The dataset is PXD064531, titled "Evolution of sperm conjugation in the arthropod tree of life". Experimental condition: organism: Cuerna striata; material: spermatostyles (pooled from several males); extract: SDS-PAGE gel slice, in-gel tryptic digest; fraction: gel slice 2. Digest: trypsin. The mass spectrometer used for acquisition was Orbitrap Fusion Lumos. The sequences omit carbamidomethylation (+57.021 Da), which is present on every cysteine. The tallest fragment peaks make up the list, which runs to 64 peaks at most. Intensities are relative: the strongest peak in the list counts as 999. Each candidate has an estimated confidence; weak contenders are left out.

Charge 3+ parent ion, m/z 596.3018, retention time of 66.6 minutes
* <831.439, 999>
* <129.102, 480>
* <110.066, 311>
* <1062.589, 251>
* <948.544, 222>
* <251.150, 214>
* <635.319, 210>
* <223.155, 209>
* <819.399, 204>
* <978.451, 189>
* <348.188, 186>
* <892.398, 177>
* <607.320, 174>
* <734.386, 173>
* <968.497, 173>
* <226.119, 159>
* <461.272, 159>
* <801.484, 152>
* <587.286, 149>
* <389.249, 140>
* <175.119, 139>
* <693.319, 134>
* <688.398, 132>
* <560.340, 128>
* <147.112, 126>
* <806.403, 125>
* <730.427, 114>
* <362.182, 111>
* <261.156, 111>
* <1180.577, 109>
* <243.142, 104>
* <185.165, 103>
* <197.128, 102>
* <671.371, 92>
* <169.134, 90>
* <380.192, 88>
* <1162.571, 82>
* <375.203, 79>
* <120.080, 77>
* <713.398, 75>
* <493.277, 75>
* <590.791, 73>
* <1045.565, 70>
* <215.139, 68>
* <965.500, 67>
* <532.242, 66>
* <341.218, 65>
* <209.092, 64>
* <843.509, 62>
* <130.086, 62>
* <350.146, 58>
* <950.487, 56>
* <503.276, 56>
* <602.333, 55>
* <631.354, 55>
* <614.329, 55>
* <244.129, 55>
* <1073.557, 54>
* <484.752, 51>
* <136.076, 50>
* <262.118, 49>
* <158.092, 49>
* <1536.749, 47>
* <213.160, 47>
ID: HLEINPDHPVMDTLR (0.99)
PTMs: none
Calculated mass: 1785.8832 Da
Intensity explained: 44%
Cleavages seen: 10 of 14
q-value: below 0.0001
Fragment assignments:
* <831.439, 999> (y7)
* <129.102, 480> (none)
* <110.066, 311> (none)
* <1062.589, 251> (none)
* <948.544, 222> (none)
* <251.150, 214> (b2)
* <635.319, 210> (y5)
* <223.155, 209> (a2)
* <819.399, 204> (b7)
* <978.451, 189> (none)
* <348.188, 186> (none)
* <892.398, 177> (none)
* <607.320, 174> (b5)
* <734.386, 173> (y6)
* <968.497, 173> (y8)
* <226.119, 159> (none)
* <461.272, 159> (none)
* <801.484, 152> (none)
* <587.286, 149> (none)
* <389.249, 140> (y3)
* <175.119, 139> (y1)
* <693.319, 134> (none)
* <688.398, 132> (none)
* <560.340, 128> (none)
* <147.112, 126> (none)
* <806.403, 125> (none)
* <730.427, 114> (none)
* <362.182, 111> (b3-H2O)
* <261.156, 111> (none)
* <1180.577, 109> (y10)
* <243.142, 104> (none)
* <185.165, 103> (none)
* <197.128, 102> (int PV)
* <671.371, 92> (none)
* <169.134, 90> (int PV-CO)
* <380.192, 88> (b3)
* <1162.571, 82> (y10-H2O)
* <375.203, 79> (none)
* <120.080, 77> (none)
* <713.398, 75> (none)
* <493.277, 75> (b4)
* <590.791, 73> (y10 2+)
* <1045.565, 70> (none)
* <215.139, 68> (int TL)
* <965.500, 67> (none)
* <532.242, 66> (none)
* <341.218, 65> (none)
* <209.092, 64> (none)
* <843.509, 62> (none)
* <130.086, 62> (none)
* <350.146, 58> (int PDH)
* <950.487, 56> (y8-H2O)
* <503.276, 56> (none)
* <602.333, 55> (none)
* <631.354, 55> (none)
* <614.329, 55> (none)
* <244.129, 55> (y4-NH3 2+)
* <1073.557, 54> (none)
* <484.752, 51> (y8 2+)
* <136.076, 50> (none)
* <262.118, 49> (none)
* <158.092, 49> (y1-NH3)
* <1536.749, 47> (y13)
* <213.160, 47> (none)